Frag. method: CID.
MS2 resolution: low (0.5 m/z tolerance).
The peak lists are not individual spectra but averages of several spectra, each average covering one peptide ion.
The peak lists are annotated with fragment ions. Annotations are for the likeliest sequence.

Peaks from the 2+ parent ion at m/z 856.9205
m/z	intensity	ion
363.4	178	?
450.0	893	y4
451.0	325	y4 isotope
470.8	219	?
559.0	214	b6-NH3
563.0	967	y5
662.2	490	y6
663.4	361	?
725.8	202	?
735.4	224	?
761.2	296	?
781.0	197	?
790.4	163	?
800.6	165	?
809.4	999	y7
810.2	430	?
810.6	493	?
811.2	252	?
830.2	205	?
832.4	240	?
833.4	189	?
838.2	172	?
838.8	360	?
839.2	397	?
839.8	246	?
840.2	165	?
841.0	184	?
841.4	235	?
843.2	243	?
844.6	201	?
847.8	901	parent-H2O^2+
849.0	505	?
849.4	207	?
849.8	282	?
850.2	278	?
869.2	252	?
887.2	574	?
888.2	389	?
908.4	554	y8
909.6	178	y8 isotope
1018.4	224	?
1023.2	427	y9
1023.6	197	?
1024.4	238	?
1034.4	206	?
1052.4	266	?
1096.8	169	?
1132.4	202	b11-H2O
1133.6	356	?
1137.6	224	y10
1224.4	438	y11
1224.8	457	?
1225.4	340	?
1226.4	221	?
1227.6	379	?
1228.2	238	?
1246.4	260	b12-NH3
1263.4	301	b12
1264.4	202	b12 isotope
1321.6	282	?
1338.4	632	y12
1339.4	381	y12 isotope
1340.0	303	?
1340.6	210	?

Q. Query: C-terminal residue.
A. K = lysine.

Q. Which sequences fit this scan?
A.
- SSSLNSNDVFVLSTDK (near certain, 99%)

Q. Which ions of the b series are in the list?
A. b12.

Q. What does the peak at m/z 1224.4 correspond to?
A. m/z 1224.4 is y11: the last 11 residues (SNDVFVLSTDK), charge 1+.

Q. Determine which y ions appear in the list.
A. y4, y5, y6, y7, y8, y9, y10, y11 and y12.

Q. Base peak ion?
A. The peak at m/z 809.4 is y7: the last 7 residues (FVLSTDK), charge 1+.